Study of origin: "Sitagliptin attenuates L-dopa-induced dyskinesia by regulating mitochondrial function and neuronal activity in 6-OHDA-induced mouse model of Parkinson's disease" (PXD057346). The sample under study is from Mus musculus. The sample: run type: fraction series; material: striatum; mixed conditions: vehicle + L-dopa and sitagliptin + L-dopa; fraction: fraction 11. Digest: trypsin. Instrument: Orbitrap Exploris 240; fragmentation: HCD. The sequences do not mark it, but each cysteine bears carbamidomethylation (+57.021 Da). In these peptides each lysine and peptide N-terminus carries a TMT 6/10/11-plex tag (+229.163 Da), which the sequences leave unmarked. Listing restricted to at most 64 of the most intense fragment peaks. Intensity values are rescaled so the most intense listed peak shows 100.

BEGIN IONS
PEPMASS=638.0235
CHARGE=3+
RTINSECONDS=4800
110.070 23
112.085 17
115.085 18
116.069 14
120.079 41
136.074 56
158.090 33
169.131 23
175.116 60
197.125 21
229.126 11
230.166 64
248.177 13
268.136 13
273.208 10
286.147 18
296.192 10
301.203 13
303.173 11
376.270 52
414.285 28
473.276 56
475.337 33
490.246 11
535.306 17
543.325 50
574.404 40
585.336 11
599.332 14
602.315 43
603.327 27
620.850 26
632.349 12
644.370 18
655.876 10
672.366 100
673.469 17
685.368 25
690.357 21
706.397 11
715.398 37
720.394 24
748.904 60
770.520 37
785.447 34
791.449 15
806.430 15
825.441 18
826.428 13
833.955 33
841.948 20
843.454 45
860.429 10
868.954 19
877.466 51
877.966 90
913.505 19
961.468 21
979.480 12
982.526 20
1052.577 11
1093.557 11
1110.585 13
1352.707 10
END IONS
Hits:
1) ALEELQRQIEGLGAR: 0.99
Molecular formula: C79[13C]4H143N24[15N]O26 | Precursor mass error: -13.3 ppm | Share of listed intensity explained: 57% | Cleavages seen: 14 of 14 | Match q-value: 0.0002 | From protein: Cytoskeleton-associated protein 4 (Ckap4, Q8BMK4) | Residues: 378-392 | Order not fixed by the main ion series: none
What each peak is: 112.085: imm R-NH3 | 158.090: y1-NH3 | 175.116: y1 | 229.126: y2-NH3 | 230.166: cleaved tag | 273.208: a1 | 286.147: y3-NH3 | 301.203: b1 | 303.173: y3 | 414.285: b2 | 473.276: y5 | 535.306: b7^2 | 543.325: b3 | 599.332: b8^2 | 602.315: y6 | 620.850: y11^2 | 632.349: precursor-NH3^3 | 644.370: a4 | 655.876: b9^2 | 672.366: b4 | 685.368: y12^2 | 715.398: y7 | 720.394: b10^2 | 748.904: b11^2 | 785.447: b5 | 806.430: y14^2 | 825.441: b13-NH3^2 | 826.428: y8-NH3 | 833.955: b13^2 | 843.454: y8 | 913.505: b6 | 982.526: y9-NH3 | 1052.577: b7-NH3 | 1110.585: y10-NH3 | 1352.707: y12-NH3